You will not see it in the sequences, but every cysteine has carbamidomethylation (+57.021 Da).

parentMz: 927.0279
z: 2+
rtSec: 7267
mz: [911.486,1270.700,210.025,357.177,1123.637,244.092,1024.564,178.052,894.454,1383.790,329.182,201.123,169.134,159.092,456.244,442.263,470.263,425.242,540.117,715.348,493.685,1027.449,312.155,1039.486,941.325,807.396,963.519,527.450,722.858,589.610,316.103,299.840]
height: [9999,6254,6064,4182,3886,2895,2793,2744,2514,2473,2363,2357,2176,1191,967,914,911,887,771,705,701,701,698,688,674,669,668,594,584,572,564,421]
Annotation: {"y7+": 911.49, "y8+ +I": 1024.56, "y9+ +V": 1123.64, "y10+ +F": 1270.70, "y11+ +I": 1383.79, "b3+ +GAD": 244.09, "b4+ +I": 357.18, "b5+ +L": 470.26, "y7-NH3+": 894.45, "a4+": 329.18, "a5+": 442.26}
Top candidate: GADILIFVIPHQFINR
Est. probability: 0.90
Lower-ranked matches: none found
Molecular formula: C88H137N23O21 | Calculated monoisotopic mass: 1852.0359 Da | Precursor mass error: +2.9 ppm | Explained intensity: 61% | Cleavages seen: 7 of 15 | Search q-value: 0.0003 | Measured neutral mass: 1852.041 Da

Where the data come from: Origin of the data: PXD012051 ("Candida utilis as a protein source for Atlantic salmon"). The analysed material came from Salmo salar. Proteins were cut into peptides with trypsin. Which instrument? Q Exactive.